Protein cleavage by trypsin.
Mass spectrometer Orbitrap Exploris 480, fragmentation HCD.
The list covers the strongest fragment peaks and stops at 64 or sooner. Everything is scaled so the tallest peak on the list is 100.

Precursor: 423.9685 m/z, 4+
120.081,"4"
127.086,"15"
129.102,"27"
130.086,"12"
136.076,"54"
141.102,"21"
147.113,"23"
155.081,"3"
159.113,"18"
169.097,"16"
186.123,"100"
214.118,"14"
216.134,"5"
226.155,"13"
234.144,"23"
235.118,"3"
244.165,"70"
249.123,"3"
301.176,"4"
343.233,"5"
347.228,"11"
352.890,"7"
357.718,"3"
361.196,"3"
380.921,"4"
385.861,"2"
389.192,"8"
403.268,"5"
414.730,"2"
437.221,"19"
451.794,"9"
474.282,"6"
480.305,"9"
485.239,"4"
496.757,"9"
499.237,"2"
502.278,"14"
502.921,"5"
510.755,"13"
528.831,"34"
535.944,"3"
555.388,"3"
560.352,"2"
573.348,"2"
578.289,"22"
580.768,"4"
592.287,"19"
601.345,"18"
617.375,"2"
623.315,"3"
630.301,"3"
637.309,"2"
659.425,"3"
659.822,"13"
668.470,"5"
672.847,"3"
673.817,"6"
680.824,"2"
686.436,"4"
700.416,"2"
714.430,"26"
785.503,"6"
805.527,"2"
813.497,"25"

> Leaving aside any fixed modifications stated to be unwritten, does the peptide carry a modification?
Yes. On the peptide: carbamidomethylation on C5.

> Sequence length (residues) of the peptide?
13 residues.

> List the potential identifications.
SVRDC[Carbamidomethyl]VRFYYLSK
Match probability: 0.99

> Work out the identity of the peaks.
120.081 Imm-F
129.102 y1-H2O
130.086 y1-NH3
136.076 Imm-Y
147.113 y1
159.113 a2
169.097 b2-H2O
216.134 y2-H2O
234.144 y2
347.228 y3
437.221 b7^2
502.921 y11^3
510.755 b8^2
535.944 y12^3
592.287 b9^2
630.301 int(RFYY)
673.817 b10^2

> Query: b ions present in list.
b7, b8, b9 and b10.

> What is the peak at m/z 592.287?
The peak at m/z 592.287 is the ion b9^2, which here means the first 9 residues (SVRDCVRFY), charge 2+.

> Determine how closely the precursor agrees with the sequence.
m/z (calc) = 423.9686; error = -0.3 ppm.

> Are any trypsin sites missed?
The chain stayed uncut after R3 and R7, which makes 2.